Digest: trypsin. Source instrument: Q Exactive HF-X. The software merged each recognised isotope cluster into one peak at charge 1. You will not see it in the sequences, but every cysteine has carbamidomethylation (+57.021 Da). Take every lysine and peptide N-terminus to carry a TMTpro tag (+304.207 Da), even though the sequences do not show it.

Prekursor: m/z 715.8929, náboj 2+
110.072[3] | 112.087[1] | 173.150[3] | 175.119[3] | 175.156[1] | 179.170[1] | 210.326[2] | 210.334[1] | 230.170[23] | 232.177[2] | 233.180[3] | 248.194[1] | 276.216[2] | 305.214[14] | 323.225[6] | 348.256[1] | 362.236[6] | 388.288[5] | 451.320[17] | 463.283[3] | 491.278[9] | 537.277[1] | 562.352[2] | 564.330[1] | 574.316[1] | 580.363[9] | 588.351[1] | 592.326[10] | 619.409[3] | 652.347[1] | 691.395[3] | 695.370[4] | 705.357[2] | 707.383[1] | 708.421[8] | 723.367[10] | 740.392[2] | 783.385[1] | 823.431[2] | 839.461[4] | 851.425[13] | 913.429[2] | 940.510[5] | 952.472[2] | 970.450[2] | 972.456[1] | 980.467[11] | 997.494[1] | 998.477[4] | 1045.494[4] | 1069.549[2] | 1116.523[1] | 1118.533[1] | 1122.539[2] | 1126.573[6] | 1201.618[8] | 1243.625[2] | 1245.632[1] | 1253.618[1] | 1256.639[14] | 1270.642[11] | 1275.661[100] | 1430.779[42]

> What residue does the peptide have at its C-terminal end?
Lysine, symbol K.

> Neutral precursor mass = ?
The expression (m/z − 1.00728) × 2 evaluates to 1429.771 Da.

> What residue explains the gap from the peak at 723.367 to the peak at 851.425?
The separation is 128.058, consistent with glutamine (Q) at residue mass 128.059.

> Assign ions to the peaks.
305.214 tag ion, 362.236 b1, 451.320 y1, 463.283 a2, 491.278 b2, 562.352 y2-18, 564.330 a3, 574.316 b3-18, 580.363 y2, 592.326 b3, 691.395 y3-17, 695.370 a4, 705.357 b4-18, 707.383 p-17(2+), 708.421 y3, 723.367 b4, 823.431 a5, 839.461 y4, 851.425 b5, 940.510 y5, 952.472 a6, 980.467 b6, 1069.549 y6, 1430.779 p

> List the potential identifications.
GETMQEK 0.99

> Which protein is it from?
Synaptopodin 2-like protein (SYNPO2L, A0A9F2WL63), residues 222 to 228.

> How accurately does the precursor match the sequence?
theoretical_mz=715.8939; error=-1.4 ppm.

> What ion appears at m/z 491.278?
The ion at m/z 491.278 is b2, corresponding to the first 2 residues (GE), charge 1+.

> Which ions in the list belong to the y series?
y1, y2, y3, y4, y5 and y6.